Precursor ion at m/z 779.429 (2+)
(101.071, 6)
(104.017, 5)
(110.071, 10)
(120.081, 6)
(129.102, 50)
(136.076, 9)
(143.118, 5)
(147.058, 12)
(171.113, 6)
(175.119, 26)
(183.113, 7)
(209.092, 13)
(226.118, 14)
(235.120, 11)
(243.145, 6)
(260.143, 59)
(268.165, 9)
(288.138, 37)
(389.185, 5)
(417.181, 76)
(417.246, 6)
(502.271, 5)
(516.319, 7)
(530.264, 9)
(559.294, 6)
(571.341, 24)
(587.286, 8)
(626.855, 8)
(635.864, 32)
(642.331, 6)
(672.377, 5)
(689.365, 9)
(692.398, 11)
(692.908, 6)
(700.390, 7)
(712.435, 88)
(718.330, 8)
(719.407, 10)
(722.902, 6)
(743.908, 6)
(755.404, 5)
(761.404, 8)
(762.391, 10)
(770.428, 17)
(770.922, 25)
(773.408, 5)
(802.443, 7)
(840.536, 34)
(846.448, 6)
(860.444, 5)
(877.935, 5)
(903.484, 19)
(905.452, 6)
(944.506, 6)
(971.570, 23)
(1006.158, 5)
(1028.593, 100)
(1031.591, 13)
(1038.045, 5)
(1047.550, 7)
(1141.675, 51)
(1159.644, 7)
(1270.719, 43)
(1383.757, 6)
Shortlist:
* C[Propionamide]LELGMKPVVLER: moderate, 75%
Precursor neutral mass: 1556.843 Da
Peak annotations:
m/z 143.118: int. LG-CO
m/z 147.058: a(1)
m/z 171.113: int. LG
m/z 175.119: y(1)
m/z 260.143: a(2)
m/z 288.138: b(2)
m/z 389.185: a(3)
m/z 417.181: b(3)
m/z 417.246: y(3)
m/z 502.271: a(4)
m/z 516.319: y(4)
m/z 530.264: b(4)
m/z 559.294: a(5)
m/z 571.341: y(10)²⁺
m/z 587.286: b(5)
m/z 626.855: y(11)-H2O²⁺
m/z 635.864: y(11)²⁺
m/z 712.435: y(6)
m/z 718.330: b(6)
m/z 770.428: prec-H2O²⁺
m/z 770.922: prec-NH3²⁺
m/z 840.536: y(7)
m/z 971.570: y(8)
m/z 1028.593: y(9)
m/z 1141.675: y(10)
m/z 1270.719: y(11)

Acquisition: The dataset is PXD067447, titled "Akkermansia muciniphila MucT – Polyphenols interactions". The sample was taken from Akkermansia muciniphila ATCC BAA-835. The proteins were cleaved with trypsin. The fragmentation method was HCD, and the measurements were made on Orbitrap Exploris 480.